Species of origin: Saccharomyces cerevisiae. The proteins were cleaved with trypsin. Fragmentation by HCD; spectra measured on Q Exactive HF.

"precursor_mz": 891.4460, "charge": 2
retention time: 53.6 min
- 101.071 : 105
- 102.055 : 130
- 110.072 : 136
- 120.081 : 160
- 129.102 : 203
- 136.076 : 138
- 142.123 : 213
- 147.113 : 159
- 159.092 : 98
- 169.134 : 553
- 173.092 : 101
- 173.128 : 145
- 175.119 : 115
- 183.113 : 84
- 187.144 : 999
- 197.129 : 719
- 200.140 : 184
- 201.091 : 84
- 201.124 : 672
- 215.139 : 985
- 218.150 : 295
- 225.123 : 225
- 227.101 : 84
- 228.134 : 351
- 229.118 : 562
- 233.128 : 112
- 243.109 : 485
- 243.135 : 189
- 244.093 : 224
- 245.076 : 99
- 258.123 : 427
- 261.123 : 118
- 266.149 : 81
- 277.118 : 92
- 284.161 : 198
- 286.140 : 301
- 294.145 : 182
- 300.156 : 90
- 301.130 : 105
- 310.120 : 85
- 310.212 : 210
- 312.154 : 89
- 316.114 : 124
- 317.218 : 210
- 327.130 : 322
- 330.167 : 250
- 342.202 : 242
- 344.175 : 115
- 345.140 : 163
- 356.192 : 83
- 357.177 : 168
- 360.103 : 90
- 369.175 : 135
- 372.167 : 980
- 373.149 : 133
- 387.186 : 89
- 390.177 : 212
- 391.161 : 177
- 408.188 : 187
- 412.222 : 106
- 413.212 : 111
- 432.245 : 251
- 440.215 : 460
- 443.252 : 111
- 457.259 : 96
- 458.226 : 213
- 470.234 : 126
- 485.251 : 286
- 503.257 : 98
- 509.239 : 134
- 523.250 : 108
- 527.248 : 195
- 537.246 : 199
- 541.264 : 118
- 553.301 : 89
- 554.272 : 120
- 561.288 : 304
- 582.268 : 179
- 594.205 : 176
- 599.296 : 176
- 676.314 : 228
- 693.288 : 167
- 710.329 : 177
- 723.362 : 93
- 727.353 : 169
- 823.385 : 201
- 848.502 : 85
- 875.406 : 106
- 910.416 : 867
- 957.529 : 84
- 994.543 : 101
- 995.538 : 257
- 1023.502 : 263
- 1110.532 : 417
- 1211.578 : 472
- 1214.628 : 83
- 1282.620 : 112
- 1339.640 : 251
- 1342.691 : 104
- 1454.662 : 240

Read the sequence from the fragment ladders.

For the precursor at m/z 891.4460 in charge state 2+, the neutral mass is 1780.877 Da.

y series, C-terminal end first, starting from the mass of water plus a proton (19.018):
y1 147.113: +128.095 = K
y2 218.150: +71.037 = A
y3 317.218: +99.068 = V
y4 432.245: +115.027 = D
y5 561.288: +129.043 = E
y6 676.314: +115.026 = D
y7 823.385: +147.071 = F
y8 910.416: +87.031 = S
y9 1023.502: +113.086 = L/I
y10 1110.532: +87.030 = S
y11 1211.578: +101.046 = T
y12 1282.620: +71.042 = A
y13 1339.640: +57.020 = G
y14 1454.662: +115.022 = D
Last y ion to MH+: 327.22 = an unread stretch

b ions: N-terminus first, starting mass one proton (1.007):
b2 215.139: +214.132 = tentatively L/I + T, order unknown
b4 443.252: +228.113 = tentatively D + L/I, or E + V, or M + P, order unknown

Between the cleavages of b 215.139 and y 1454.662, by the precursor mass: 113.09 = L/I

Combined: [214.132 Da]LDGATSLSFDEDVAK. These steps give only the mass of each gap. Each L may be isoleucine.

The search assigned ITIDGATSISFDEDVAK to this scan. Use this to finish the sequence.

IT weighs 214.132, for the gap of 214.132.
Calculated mass 1780.873 Da; observed 1780.877 Da.

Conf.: almost certain, 99%
Explained peaks:
immonium E 102.055
immonium F 120.081
y1-H2O 129.102
y1 147.113
a2 187.144
b2-H2O 197.129
y2-H2O 200.140
y2-NH3 201.124
b2 215.139
y2 218.150
int(DGA) 244.093
int(IDG) 286.140
b3-H2O 310.212
int(TID-H2O) 312.154
y3 317.218
int(TID) 330.167
int(DGAT) 345.140
int(IDGA) 357.177
int(DED) 360.103
int(TIDG) 387.186
y4 432.245
b4 443.252
b6-H2O 553.301
y5 561.288
y6 676.314
y7 823.385
y8 910.416
y9 1023.502
y10 1110.532
y11 1211.578
y12 1282.620
y13 1339.640
y14 1454.662